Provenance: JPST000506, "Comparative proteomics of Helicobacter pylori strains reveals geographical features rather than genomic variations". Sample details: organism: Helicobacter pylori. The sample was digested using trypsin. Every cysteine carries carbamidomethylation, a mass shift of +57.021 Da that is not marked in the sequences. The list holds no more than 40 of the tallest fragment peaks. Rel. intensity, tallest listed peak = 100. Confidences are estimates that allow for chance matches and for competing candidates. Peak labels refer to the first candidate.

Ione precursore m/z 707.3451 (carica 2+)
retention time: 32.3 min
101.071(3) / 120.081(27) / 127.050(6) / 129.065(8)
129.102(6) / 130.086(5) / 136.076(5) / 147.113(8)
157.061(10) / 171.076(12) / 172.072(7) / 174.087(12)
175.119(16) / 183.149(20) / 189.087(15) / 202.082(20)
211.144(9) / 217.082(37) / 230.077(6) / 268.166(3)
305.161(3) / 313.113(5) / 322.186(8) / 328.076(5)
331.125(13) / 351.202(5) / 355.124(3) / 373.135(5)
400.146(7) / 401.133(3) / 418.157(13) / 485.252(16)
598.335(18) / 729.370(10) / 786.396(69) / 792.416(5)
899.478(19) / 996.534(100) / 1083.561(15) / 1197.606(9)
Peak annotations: {"y1 +R": 175.119, "y2 +F": 322.186, "y3 +Y": 485.252, "y4 +L": 598.335, "y5 +M": 729.370, "y6 +G": 786.396, "y7 +I": 899.478, "y8 +P": 996.534, "y9 +S": 1083.561, "y10 +N": 1197.606, "b2 +TD": 217.082, "b3 +N": 331.125, "b4 +S": 418.157, "y2-NH3": 305.161, "b3-H2O": 313.113, "b4-H2O": 400.146, "b4-NH3": 401.133, "a2": 189.087, "NS-CO internal": 174.087, "PI-CO internal": 183.149, "NS internal": 202.082, "PI internal": 211.144, "DN internal": 230.077, "PIG internal": 268.166, "imm(F)": 120.081, "imm(Y)": 136.076}
Candidates, best first:
1. TDNSPIGMLYFR (99%)
Molecular formula: C63H96N16O19S
Matched intensity: 84%
Cleavages seen: 10 of 11
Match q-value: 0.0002
Organism: Helicobacter pylori